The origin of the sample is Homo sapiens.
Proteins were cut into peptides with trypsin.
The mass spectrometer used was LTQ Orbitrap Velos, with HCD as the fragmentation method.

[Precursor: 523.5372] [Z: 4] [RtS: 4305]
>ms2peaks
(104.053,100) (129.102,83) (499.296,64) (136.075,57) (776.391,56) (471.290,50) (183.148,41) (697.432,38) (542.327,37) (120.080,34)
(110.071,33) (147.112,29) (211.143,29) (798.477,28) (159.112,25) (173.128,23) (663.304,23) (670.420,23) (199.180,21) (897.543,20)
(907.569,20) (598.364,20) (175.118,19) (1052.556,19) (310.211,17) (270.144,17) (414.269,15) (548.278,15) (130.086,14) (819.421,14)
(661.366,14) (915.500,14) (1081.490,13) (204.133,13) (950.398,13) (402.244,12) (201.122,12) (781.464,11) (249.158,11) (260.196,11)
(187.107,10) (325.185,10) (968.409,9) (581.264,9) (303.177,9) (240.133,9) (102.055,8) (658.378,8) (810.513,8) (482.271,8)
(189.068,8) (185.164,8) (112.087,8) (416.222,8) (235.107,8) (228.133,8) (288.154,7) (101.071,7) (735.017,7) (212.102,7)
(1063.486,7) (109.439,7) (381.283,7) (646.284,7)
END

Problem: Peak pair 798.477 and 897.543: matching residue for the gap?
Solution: The residue mass of valine (V) is 99.068, which matches the gap of 99.066.

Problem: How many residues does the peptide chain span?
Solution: The peptide has 18 residues.

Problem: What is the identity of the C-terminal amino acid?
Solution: K = lysine.

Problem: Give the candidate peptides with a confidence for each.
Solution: LYRLDDMSSIVQKAPNLK
Posterior probability: 99%

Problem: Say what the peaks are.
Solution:
mz,ion
101.07,Q immonium
104.05,M immonium
112.09,R-NH3 immonium
129.10,y1-H2O
130.09,y1-NH3
136.08,Y immonium
147.11,y1
249.16,a2
260.20,y2
270.14,internal SSI-H2O
288.15,internal SSI
325.19,internal PNL
416.22,b3-NH3
471.29,y4
542.33,y5
548.28,internal YRLD
658.38,y12^2
661.37,b5
670.42,y6
776.39,b6
798.48,y7
897.54,y8
1063.49,b9-H2O
1081.49,b9
Probable co-eluting peptide: MGITPLRNYHPIVVPGLGR (4+, m/z 523.30): y1 175.12, b2 189.07, y4 402.24, y5 499.30, y6 598.36, y7 697.43, y8 810.51, y9 907.57